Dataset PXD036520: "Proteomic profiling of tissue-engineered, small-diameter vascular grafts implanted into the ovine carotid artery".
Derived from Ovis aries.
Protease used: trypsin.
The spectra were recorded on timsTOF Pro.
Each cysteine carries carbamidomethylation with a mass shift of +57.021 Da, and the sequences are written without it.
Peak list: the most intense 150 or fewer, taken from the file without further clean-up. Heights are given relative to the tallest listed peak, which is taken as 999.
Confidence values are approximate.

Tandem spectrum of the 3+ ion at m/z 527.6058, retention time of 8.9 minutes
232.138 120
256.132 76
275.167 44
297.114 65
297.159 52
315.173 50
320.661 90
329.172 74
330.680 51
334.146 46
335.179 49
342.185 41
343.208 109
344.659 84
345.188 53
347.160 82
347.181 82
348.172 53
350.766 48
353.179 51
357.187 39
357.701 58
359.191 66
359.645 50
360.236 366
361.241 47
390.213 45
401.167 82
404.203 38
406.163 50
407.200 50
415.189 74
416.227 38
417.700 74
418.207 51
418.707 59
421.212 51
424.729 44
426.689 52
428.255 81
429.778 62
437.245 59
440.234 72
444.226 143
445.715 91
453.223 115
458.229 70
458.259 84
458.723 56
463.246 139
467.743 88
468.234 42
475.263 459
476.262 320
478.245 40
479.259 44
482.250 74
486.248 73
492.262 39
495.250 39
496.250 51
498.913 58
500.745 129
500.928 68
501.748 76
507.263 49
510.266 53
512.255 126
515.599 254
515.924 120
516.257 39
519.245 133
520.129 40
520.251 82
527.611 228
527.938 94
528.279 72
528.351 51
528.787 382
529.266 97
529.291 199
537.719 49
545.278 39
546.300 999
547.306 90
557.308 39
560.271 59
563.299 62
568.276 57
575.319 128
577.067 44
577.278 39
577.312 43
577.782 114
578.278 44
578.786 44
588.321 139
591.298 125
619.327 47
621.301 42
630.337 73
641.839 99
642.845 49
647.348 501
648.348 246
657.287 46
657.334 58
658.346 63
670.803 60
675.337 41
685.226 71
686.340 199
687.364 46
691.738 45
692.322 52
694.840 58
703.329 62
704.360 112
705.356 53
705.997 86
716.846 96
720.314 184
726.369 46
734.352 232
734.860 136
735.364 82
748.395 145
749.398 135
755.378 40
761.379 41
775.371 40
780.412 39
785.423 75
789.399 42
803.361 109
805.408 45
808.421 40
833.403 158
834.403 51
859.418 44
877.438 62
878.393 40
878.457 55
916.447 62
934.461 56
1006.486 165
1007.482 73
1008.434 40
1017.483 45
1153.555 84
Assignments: 315.17 = y6-H2O^2+; 343.21 = y3-NH3; 360.24 = y3; 361.24 = y3 M+1; 406.16 = FEE internal; 428.26 = b4; 458.72 = b8-H2O^2+; 475.26 = y4; 546.30 = y5; 547.31 = y5 M+1; 557.31 = b5-H2O; 568.28 = y10-H2O^2+; 575.32 = b5; 577.28 = y10^2+; 647.35 = y6; 648.35 = y6 M+1; 704.36 = b6; 734.35 = y13^2+; 734.86 = y13^2+ M+1; 735.36 = y13^2+ M+2; 748.40 = y7; 749.40 = y7 M+1; 805.41 = a7; 833.40 = b7; 834.40 = b7 M+1; 859.42 = y8-H2O; 877.44 = y8; 916.45 = b8-H2O; 934.46 = b8; 1006.49 = y9; 1007.48 = y9 M+1; 1017.48 = b9-H2O; 1153.56 = y10
Peptide: LGEKFEETTADGRK, 90%
PTMs: none; Error: +7.2 ppm; Bonds covered: 9 of 13; Observed mass: 1579.796 Da; Residues the ladder does not order: G2-K4, G12-K14